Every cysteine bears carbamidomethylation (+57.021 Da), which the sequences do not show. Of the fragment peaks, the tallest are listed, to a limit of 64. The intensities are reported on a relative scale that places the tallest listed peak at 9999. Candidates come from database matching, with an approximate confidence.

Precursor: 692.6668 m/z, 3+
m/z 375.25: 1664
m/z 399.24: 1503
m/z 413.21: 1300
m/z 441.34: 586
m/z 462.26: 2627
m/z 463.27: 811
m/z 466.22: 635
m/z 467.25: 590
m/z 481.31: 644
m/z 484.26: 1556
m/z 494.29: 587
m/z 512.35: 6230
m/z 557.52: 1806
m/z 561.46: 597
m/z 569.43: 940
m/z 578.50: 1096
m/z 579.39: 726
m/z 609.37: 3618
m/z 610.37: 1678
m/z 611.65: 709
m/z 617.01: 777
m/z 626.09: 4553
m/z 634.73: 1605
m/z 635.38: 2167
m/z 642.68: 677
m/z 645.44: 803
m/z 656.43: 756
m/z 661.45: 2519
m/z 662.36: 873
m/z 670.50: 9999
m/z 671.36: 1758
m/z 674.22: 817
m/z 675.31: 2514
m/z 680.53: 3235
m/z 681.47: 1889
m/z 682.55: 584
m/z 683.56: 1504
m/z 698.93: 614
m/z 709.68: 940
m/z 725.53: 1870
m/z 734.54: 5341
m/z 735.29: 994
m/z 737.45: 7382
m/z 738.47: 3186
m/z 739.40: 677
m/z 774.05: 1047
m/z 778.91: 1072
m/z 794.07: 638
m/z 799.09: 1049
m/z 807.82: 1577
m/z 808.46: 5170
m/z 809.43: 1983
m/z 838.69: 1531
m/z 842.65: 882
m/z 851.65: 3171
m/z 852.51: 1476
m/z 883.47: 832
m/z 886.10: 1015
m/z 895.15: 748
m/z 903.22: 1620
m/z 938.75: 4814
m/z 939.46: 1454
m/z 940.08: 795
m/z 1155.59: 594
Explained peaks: 375.25 = y3 +SLR; 462.26 = y4 +S; 609.37 = y5 +F; 680.53 = y6 +A; 737.45 = y7 +G; 808.46 = y8 +A; 645.44 = y13 2+; 709.68 = y15 2+ +GA; 774.05 = y16 2+ +E; 838.69 = y17 2+ +E; 903.22 = y18 2+ +E; 938.75 = y19 2+ +A; 1155.59 = b12; 578.50 = b12 2+; 634.73 = b13 2+ +L; 670.50 = b14 2+ +A; 698.93 = b15 2+ +G; 734.54 = b16 2+ +A; 807.82 = b17 2+ +F; 851.65 = b18 2+ +S; 895.15 = b19 2+ +S; 512.35 = b5-H2O; 569.43 = b12-H2O 2+; 661.45 = b14-H2O 2+; 725.53 = b16-H2O 2+; 799.09 = b17-H2O 2+; 842.65 = b18-H2O 2+; 886.10 = b19-H2O 2+; 626.09 = y19 3+ or b13-H2O 2+; 463.27 = y4 iso1; 610.37 = y5 iso1; 681.47 = y6 iso1; 738.47 = y7 iso1; 809.43 = y8 iso1
Plausible peptides:
- SLAEEEGASHGSLAGAFSSLR: almost certain, 99%
Modifications: none; Precursor mass error: -6.4 ppm; Share of listed intensity explained: 74%; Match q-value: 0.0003; Measured neutral mass: 2074.979 Da

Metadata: The sample is from Chlamydomonas reinhardtii. Sample details: run type: fraction series; strain: UTEX 2337 (cell wall-less); material: whole cells; extract: nuclear extract (CelLytic PN kit); method: size exclusion fractionation (BioSep-SEC-s4000), Orbitrap Fusion; fraction: 34. Peptides were produced with trypsin as the protease. The fragment scans are low resolution (about ±0.5 m/z).